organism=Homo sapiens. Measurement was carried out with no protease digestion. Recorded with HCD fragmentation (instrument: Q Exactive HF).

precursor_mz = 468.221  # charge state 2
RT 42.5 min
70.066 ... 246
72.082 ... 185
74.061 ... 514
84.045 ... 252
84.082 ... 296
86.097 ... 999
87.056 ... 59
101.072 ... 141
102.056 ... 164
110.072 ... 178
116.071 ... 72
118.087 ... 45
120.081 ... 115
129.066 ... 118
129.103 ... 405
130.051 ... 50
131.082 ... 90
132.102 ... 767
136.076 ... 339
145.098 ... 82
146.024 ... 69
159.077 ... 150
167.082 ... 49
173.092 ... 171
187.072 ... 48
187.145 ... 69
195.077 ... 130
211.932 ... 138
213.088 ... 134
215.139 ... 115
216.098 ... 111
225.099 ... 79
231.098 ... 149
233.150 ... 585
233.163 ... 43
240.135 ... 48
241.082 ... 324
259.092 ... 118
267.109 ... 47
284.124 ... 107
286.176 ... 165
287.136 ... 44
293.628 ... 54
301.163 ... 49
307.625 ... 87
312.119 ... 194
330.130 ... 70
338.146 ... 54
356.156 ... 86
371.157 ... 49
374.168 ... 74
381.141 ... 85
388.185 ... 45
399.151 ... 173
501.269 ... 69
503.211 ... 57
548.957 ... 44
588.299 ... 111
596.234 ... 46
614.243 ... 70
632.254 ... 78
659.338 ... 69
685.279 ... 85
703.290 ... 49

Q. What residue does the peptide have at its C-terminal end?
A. L/I, that is, leucine or isoleucine.

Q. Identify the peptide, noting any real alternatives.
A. EEASSQATL, 0.99

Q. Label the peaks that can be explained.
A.
74.061	immonium T
84.045	immonium E-H2O
86.097	immonium L/I
101.072	immonium Q
102.056	a1
131.082	int(AS-CO)
132.102	y1
145.098	int(AT-CO)
159.077	int(AS)
173.092	int(AT)
215.139	y2-H2O
216.098	int(SQ)
231.098	a2
233.150	y2
241.082	b2-H2O
259.092	b2
286.176	y3-H2O
287.136	int(SQA)
312.119	b3-H2O
330.130	b3
374.168	int(ASSQ)
388.185	int(SQAT)
399.151	b4-H2O
501.269	y5-H2O
588.299	y6-H2O
614.243	b6-H2O
632.254	b6
659.338	y7-H2O
685.279	b7-H2O
703.290	b7

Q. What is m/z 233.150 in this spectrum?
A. The peak at m/z 233.150 is y2: the last 2 residues (TL), charge 1+.

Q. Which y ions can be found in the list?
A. y1 and y2.

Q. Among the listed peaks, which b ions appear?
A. b2, b3, b6 and b7.

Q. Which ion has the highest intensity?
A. m/z 86.097 is due to immonium L/I, that is, the immonium ion of leucine or isoleucine.